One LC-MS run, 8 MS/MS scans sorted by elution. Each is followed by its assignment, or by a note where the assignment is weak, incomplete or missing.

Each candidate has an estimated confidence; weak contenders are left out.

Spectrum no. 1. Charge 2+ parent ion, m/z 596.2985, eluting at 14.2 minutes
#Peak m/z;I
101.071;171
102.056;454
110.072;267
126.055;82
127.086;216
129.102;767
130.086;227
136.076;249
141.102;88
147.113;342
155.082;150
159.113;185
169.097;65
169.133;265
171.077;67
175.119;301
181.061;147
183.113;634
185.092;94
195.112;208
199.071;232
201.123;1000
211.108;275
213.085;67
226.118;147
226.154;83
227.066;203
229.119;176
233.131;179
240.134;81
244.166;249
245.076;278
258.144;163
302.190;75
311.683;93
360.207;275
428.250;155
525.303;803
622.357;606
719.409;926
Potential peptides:
1. EVEDPPPPSPK (prob. 0.99)
Interpreted peaks:
y1	147.113
y2	244.166
y4	428.250
y5	525.303
y6	622.357
y6++	311.683
y7	719.409
y7++	360.207
b2	229.119
y1-H2O	129.102
y1-NH3	130.086
y2-H2O	226.154
b2-H2O	211.108
a1	102.056
a2	201.123
PS internal	185.092
PP internal	195.112
DP internal	213.085
ED-H2O internal	227.066
ED internal	245.076

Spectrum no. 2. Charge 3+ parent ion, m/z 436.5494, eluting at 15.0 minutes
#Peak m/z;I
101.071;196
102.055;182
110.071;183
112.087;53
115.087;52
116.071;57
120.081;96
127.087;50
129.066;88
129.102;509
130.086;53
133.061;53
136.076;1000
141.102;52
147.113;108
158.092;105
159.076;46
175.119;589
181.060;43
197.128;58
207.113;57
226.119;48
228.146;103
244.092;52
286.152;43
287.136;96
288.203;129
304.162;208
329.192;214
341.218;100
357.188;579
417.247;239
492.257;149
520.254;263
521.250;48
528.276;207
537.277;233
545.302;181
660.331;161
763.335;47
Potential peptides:
1. RAEYQDQLER (prob. 0.99)
Interpreted peaks:
y1	175.119
y2	304.162
y3	417.247
y4	545.302
y5	660.331
b2	228.146
b3	357.188
b4	520.254
b6	763.335
y1-NH3	158.092
y2-H2O	286.152
y2-NH3	287.136
y4-NH3	528.276
a3	329.192
a4	492.257
QD internal	244.092
imm. Q	101.071
imm. E	102.055
imm. R-NH3	112.087
imm. Y	136.076

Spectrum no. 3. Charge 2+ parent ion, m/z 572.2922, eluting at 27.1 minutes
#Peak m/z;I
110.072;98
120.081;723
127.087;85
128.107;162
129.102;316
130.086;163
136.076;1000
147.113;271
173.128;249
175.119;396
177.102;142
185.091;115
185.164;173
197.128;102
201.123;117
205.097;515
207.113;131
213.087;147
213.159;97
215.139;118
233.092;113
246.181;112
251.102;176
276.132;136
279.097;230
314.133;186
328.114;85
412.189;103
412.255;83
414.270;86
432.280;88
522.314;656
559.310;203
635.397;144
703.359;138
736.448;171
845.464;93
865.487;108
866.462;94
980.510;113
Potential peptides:
1. YDETLPIHR (prob. 0.99)
Interpreted peaks:
y1	175.119
y4	522.314
y5	635.397
y6	736.448
y7	865.487
y8	980.510
b2	279.097
a2	251.102
imm. H	110.072
imm. Y	136.076

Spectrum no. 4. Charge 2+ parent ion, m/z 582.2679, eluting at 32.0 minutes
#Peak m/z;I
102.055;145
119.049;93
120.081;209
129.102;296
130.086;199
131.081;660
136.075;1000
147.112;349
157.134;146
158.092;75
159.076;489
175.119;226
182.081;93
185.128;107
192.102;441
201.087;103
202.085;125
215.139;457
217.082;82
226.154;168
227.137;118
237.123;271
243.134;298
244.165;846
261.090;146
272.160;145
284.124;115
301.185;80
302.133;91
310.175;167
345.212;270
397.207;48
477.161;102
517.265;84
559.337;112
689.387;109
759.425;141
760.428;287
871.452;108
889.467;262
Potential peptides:
1. YTSEMEIYK (prob. 0.90)
Interpreted peaks:
y1	147.112
y2	310.175
y1-H2O	129.102
y1-NH3	130.086
a2	237.123
SEME internal	477.161
imm. E	102.055
imm. Y	136.075

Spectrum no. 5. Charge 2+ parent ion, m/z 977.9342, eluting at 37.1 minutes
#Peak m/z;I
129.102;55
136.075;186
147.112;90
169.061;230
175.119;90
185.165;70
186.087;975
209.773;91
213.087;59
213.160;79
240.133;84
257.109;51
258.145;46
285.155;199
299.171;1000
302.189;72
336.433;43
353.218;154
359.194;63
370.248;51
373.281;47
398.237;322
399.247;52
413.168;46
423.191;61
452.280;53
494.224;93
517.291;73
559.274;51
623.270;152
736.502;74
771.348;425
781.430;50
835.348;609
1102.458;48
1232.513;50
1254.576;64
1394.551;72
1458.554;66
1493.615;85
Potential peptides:
1. GQLVVYEESDPDEAM[Oxidation]EK (prob. 0.99)
Interpreted peaks:
y1	147.112
y3	423.191
y4	494.224
y5	623.270
y7	835.348
y12	1458.554
b2	186.087
b3	299.171
b4	398.237
y1-H2O	129.102
y2-H2O	258.145
y3-CH4SO	359.194
y5-CH4SO	559.274
y7-CH4SO	771.348
y10-CH4SO	1102.458
y12-CH4SO	1394.551
y13-CH4SO	1493.615
b2-NH3	169.061
LV-CO internal	185.165
DP internal	213.087
LV internal	213.160
PDEA internal	413.168
imm. Y	136.075

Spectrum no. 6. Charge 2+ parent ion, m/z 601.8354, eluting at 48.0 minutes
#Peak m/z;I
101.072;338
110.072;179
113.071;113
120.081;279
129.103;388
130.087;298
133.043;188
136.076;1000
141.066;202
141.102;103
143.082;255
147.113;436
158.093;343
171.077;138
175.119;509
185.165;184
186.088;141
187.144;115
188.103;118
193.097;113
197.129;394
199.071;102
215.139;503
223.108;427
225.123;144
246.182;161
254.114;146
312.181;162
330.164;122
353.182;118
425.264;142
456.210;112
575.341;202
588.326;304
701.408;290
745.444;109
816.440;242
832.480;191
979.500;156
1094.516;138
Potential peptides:
1. ELQSGISEIVK (prob. 0.99)
Interpreted peaks:
y1	147.113
y2	246.182
y5	575.341
y7	745.444
y8	832.480
y1-H2O	129.103
y1-NH3	130.087
b2-H2O	225.123
b3-H2O	353.182
a2	215.139
ISE internal	330.164
imm. Q	101.072
Probable second peptide in the scan: NAC[Carbamidomethyl]GSGYDYDIYLHR (3+), giving y1 175.119, b2 186.088, y3 425.264, y4 588.326, y5 701.408, y6 816.440, y7 979.500

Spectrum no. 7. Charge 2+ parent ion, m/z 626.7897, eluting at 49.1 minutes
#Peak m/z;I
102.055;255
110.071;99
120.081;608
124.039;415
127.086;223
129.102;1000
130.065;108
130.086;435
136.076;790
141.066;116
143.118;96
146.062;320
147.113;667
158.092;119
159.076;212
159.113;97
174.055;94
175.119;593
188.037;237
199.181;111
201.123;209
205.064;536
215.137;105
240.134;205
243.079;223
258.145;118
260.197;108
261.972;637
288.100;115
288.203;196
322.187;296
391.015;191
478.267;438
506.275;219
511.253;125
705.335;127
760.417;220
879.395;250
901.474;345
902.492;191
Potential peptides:
1. GM[Oxidation]M[Oxidation]PGIQDMLK (prob. 0.80)
2. GM[Oxidation]MPGIQDM[Oxidation]LK (prob. 0.05)
Interpreted peaks, taking the likeliest candidate:
y1	147.113
y2	260.197
y8	901.474
b2	205.064
y1-H2O	129.102
y1-NH3	130.086
b2-CH4SO	141.066
b3-CH4SO	288.100

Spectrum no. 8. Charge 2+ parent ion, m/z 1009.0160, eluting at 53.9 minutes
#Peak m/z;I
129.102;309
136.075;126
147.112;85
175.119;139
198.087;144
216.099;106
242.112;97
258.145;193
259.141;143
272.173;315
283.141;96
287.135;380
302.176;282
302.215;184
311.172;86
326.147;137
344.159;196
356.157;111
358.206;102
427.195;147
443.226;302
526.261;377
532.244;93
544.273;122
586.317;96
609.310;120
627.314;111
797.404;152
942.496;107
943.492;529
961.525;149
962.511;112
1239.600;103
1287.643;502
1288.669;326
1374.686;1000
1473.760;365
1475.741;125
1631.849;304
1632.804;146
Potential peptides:
1. GSAAVSAVSPNDTLSSSLTPR (prob. 0.90)
Interpreted peaks:
y1	175.119
y2	272.173
y9	961.525
y12	1287.643
y13	1374.686
y14	1473.760
y16	1631.849
b3	216.099
b4	287.135
b7	544.273
b3-H2O	198.087
b7-H2O	526.261
a4	259.141
AVS internal	258.145

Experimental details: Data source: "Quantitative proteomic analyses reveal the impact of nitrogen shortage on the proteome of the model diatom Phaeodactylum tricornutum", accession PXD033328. The sample derives from Phaeodactylum tricornutum. The study provides a reference proteome of the model diatom Phaeodactylum tricornutum under nitrogen shortage. Cells were grown for 7 days in triplicate flasks in nitrogen-rich (10N10P) or nitrate-free (00N10P) artificial seawater medium, and proteomes were compared by label-free quantitative proteomics. Sample details: strain: Pt1 CCMP2561; material: cells; time: 7 days. enzyme=trypsin. Peptides were fragmented with HCD and the spectra were recorded on Q Exactive HF.